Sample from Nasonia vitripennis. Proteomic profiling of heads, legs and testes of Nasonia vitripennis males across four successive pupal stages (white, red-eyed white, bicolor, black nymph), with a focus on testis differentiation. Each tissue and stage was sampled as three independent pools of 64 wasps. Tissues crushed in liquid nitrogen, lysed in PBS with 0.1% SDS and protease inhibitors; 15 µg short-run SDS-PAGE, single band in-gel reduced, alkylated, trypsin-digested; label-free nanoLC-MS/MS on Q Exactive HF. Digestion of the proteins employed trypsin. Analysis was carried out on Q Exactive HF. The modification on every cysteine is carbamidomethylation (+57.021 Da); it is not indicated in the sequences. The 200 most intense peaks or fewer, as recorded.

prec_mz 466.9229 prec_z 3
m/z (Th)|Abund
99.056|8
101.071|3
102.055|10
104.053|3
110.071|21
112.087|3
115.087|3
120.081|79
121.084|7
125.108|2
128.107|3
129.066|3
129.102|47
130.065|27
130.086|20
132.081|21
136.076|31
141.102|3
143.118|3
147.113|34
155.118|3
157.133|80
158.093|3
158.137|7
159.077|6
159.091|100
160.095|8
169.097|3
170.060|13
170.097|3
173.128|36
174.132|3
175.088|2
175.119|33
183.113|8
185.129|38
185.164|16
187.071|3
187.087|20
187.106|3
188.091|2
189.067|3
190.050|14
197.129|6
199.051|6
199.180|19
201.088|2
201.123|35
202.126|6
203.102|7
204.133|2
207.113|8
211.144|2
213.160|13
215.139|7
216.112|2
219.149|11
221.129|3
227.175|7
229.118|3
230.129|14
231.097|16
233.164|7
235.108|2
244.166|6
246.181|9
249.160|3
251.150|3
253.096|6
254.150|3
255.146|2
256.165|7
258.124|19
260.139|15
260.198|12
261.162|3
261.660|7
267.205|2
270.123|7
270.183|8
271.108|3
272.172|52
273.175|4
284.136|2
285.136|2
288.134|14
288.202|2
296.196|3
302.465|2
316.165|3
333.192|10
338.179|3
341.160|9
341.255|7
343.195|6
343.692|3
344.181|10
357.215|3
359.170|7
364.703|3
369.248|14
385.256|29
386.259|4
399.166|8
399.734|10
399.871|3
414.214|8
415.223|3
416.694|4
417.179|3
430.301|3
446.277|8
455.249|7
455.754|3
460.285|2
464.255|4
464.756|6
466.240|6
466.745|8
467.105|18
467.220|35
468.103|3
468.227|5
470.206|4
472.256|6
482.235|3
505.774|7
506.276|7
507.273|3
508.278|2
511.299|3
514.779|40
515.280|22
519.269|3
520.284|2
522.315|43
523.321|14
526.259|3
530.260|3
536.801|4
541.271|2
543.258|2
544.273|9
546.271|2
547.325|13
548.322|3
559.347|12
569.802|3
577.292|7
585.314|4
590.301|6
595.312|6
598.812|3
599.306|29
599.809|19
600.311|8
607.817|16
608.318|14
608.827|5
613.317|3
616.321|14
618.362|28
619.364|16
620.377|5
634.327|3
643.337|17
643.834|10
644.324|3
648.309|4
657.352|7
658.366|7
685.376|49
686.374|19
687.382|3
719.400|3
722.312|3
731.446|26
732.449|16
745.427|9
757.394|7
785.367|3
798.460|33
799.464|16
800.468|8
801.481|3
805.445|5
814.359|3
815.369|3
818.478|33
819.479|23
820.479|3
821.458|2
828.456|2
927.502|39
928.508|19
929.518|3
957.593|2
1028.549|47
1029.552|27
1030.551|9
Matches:
  IAWTELYHLPR - 99%
Chemical formula: C67H99N17O16
Precursor error: +0.9 ppm
Matched intensity: 51%
Cleavages seen: 10 of 10
Taxon: Nasonia vitripennis
Fragment assignments:
175.119,y1
272.172,y2
385.256,y3
522.315,y4
261.660,y4^2+
685.376,y5
343.195,y5^2+
798.460,y6
399.734,y6^2+
927.502,y7
464.255,y7^2+
1028.549,y8
514.779,y8^2+
607.817,y9^2+
643.337,y10^2+
185.129,b2
472.256,b4
158.093,y1-NH3
255.146,y2-NH3
455.249,y7-H2O^2+
505.774,y8-H2O^2+
598.812,y9-H2O^2+
599.306,y9-NH3^2+
634.327,y10-H2O^2+
157.133,a2
203.102,int(TE-CO)
211.144,int(LP)
230.129,int(AW-CO)
231.097,int(TE)
251.150,int(HL)
258.124,int(AW)
260.139,int(WT-CO)
270.123,int(WT-H2O)
288.134,int(WT)
341.160,int(AWT-H2O)
344.181,int(TEL)
359.170,int(AWT)
399.166,int(WTE-H2O)
414.214,int(LYH)
417.179,int(WTE)
530.260,int(WTEL)
543.258,int(ELYH)
102.055,Imm-E
110.071,Imm-H
112.087,Imm-R-NH3
136.076,Imm-Y
159.091,Imm-W
158.137,a2 13C
160.095,Imm-W 13C
273.175,y2 13C
386.259,y3 13C
455.754,y7-H2O^2+ 13C
506.276,y8-H2O^2+ 13C
515.280,y8^2+ 13C
523.321,y4 13C
599.809,y9-NH3^2+ 13C
600.311,y9-NH3^2+ 13C2
608.318,y9^2+ 13C
643.834,y10^2+ 13C
686.374,y5 13C
687.382,y5 13C2
799.464,y6 13C
800.468,y6 13C2
928.508,y7 13C
929.518,y7 13C2
1029.552,y8 13C
1030.551,y8 13C2